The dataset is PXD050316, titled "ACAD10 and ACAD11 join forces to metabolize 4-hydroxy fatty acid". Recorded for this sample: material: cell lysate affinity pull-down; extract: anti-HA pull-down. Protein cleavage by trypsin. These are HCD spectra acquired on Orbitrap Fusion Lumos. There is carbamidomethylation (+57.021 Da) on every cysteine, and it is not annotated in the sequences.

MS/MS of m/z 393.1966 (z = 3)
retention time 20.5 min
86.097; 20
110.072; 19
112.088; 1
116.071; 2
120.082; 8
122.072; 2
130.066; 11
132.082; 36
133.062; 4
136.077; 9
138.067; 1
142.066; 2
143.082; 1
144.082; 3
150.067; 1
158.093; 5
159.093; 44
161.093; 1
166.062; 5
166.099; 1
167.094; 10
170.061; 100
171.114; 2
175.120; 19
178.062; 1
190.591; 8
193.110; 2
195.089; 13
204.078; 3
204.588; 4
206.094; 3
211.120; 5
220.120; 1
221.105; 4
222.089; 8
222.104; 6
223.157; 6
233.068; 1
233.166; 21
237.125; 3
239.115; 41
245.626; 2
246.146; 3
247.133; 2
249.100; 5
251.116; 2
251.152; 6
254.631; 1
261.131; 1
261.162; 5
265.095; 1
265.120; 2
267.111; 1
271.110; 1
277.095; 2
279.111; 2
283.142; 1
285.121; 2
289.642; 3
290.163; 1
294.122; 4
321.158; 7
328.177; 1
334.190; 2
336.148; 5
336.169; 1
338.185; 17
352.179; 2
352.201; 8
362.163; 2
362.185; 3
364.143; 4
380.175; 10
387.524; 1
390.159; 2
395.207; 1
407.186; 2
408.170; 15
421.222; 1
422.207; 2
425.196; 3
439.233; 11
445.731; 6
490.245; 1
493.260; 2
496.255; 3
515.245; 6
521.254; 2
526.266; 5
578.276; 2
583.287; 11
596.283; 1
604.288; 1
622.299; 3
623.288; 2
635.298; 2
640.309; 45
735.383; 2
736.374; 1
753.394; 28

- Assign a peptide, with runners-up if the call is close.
  WTHLGGSTYR
Est. probability: 0.99
Not ruled out: n/a

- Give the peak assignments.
  86.097 = imm(L/I), 110.072 = imm(H), 112.088 = imm(R-NH3), 136.077 = imm(Y), 158.093 = y1-NH3, 159.093 = imm(W), 175.120 = y1, 220.120 = y3++, 254.631 = y4-H2O++, 283.142 = y5-H2O++, 321.158 = y2-NH3, 334.190 = int(THL-H2O), 338.185 = y2, 352.201 = int(THL), 387.524 = parent-NH3+++, 407.186 = b3-H2O, 421.222 = y3-H2O, 422.207 = y3-NH3, 425.196 = b3, 439.233 = y3, 445.731 = y8++, 496.255 = y9++, 526.266 = y4, 583.287 = y5, 622.299 = y6-H2O, 623.288 = y6-NH3, 640.309 = y6, 735.383 = y7-H2O, 736.374 = y7-NH3, 753.394 = y7

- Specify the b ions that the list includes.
  b3.

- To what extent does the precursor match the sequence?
  The calculated m/z comes out at 393.1965, for an error of +0.3 ppm.

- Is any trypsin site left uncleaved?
  None were missed.